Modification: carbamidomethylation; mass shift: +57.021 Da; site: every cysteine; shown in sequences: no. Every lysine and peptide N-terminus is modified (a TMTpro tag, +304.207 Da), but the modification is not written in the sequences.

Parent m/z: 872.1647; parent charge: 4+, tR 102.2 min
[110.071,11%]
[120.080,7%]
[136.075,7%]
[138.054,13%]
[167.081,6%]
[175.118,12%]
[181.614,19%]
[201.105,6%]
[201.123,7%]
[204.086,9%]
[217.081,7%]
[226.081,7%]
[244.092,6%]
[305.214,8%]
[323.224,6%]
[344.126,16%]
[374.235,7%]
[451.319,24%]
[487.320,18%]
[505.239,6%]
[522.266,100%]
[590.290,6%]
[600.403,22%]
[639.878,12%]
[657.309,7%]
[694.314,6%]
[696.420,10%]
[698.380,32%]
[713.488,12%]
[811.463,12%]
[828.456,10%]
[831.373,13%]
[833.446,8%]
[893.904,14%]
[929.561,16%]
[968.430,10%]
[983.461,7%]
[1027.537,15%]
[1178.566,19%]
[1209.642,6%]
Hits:
1. S[Phospho]LLLTDISMENVPMDTYPIHHGDPSYR (confidence 90%)
Error: -2.1 ppm; Bonds covered: 9 of 26; Organism: Homo sapiens; Measured neutral mass: 3484.630 Da
Marked peaks: imm H = 110.071; imm Y = 136.075; y1 = 175.118; internal-IS = 201.123; internal-TD = 217.081; internal-EN-H2O = 226.081; internal-EN = 244.092; tag ion = 305.214; internal-PMD = 344.126; b2-H3PO4 = 487.320; y4-NH3 = 505.239; y4 = 522.266; b3-H3PO4 = 600.403; internal-PIHHGD = 657.309; y6 = 694.314; b3 = 698.380; b4-H3PO4 = 713.488; b4 = 811.463; y7 = 831.373; b6-H3PO4 = 929.561; y8 = 968.430; b6 = 1027.537; y10 = 1178.566; b8-H2O = 1209.642

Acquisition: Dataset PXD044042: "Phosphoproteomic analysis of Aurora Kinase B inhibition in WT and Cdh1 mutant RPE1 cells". Sample: Homo sapiens. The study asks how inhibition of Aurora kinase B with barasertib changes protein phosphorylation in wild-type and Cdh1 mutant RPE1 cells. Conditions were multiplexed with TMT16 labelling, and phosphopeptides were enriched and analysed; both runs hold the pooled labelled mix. Digestion: trypsin. Acquisition details: instrument Orbitrap Eclipse, fragmentation HCD.